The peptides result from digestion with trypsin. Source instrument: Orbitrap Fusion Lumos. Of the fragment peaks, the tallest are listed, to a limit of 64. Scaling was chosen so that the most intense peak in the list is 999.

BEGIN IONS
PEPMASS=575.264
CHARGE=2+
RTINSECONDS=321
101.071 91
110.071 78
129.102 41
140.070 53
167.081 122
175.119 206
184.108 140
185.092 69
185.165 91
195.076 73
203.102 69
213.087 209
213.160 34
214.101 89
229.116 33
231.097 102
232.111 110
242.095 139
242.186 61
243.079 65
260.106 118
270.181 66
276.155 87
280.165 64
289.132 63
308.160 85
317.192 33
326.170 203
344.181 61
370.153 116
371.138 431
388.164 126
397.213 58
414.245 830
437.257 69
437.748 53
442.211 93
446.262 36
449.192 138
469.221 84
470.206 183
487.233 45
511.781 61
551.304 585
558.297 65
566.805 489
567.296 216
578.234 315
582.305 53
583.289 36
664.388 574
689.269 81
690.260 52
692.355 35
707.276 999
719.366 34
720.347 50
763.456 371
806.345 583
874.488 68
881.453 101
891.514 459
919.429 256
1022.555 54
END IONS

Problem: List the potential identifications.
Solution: ETLVEEC[Carbamidomethyl]NR (near certain, 99%)

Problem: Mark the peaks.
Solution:
y1+	175.119
a2+	203.102
b2-H2O+	213.087
b2+	231.097
b3-H2O+	326.170
b3+	344.181
y3+	449.192
y4+	578.234
y5-H2O+	689.269
y5+	707.276
y6+	806.345
y7+	919.429

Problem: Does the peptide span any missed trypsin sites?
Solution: None present.

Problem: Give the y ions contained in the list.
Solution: y1, y3, y4, y5, y6 and y7.

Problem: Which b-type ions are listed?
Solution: b2 and b3.